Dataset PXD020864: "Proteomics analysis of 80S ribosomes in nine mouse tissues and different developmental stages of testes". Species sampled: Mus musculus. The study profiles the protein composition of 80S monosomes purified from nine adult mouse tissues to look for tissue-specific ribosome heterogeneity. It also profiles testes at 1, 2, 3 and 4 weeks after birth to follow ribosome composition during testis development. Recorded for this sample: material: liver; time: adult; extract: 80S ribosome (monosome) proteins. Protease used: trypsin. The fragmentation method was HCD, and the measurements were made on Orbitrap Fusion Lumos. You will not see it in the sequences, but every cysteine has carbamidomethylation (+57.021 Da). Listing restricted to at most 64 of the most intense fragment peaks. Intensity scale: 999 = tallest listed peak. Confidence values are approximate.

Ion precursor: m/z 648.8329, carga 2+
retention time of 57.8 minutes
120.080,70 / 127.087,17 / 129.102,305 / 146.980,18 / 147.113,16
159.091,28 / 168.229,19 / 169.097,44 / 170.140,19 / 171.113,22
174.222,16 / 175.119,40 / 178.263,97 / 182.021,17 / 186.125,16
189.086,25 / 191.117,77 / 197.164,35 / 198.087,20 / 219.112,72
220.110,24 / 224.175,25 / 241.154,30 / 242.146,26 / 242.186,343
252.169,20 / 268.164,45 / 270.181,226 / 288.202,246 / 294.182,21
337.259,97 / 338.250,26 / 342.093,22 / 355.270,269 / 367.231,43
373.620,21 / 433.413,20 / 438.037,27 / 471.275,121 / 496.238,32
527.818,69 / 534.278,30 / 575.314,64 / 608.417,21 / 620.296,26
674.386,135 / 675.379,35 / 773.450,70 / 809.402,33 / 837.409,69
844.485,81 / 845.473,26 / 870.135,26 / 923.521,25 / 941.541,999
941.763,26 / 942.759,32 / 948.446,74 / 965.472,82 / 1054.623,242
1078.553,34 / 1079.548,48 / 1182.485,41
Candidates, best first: {"AFIQNNLDSFK": 0.90}
PTMs: none
Formula: C59H89N15O18
Monoisotopic mass: 1295.6510 Da
Precursor error: +0.2 ppm
Explained intensity: 17%
Cleavages seen: 6 of 10
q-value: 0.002
Protein match: Cytochrome P450 7A1 (Cyp7a1, Q64505)
Species: Mus musculus
Residues whose order the peaks leave open: A1-F2, N5-L7, D8-S9
Labelled peaks: y1-H2O (129.10), y8 (965.47), a2 (191.12), y8-NH3 (948.45), b2 (219.11), immonium F (120.08), y7 (837.41), y9 (1078.55), y4 (496.24), y2 (294.18), y1 (147.11)